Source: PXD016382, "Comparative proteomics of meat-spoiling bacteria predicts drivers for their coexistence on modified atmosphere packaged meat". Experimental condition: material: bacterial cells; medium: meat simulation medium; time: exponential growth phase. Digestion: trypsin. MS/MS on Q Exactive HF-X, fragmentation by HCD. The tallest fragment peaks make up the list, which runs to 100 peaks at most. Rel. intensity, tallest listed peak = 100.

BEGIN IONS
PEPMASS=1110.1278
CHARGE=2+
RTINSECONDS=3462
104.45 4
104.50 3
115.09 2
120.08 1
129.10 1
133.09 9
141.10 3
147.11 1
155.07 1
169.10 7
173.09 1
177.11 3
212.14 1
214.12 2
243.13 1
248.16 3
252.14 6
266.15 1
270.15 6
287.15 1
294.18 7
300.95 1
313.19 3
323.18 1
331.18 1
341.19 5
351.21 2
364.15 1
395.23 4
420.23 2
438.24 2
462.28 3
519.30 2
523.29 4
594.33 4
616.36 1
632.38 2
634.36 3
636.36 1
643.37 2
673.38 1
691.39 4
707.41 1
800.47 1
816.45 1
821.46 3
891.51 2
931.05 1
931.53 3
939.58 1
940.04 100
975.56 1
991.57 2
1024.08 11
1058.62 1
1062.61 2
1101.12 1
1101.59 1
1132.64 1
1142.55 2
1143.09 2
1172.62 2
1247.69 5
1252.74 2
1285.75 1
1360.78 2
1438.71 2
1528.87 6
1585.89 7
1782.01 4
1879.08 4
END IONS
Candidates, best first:
* ATPAPPVGPALGQAGINIAQFTK (prob. 99%)
Formula: C101H163N27O29; Share of listed intensity explained: 81%; Cleavages seen: 17 of 22; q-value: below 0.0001
Interpreted peaks:
120.08 immonium F
129.10 y1-H2O
141.10 internal PA-CO
147.11 y1
169.10 internal PA
173.09 b2
248.16 y2
252.14 b3-H2O
266.15 internal PAP
270.15 b3
294.18 internal PPV
313.19 a4
323.18 b4-H2O
341.19 b4
351.21 internal PPVG
395.23 y3
420.23 b5-H2O
438.24 b5
462.28 internal PAPPV
519.30 internal PAPPVG
523.29 y4
594.33 y5
616.36 b7-H2O
634.36 b7
673.38 b8-H2O
691.39 b8
707.41 y6
821.46 y7
891.51 y18++
931.53 y19-NH3++
940.04 y19++
975.56 y20++
991.57 y9
1024.08 y21++
1062.61 y10
1101.12 precursor-H2O++
1247.69 y12
1360.78 y13
1528.87 y15
1585.89 y16
1782.01 y18
1879.08 y19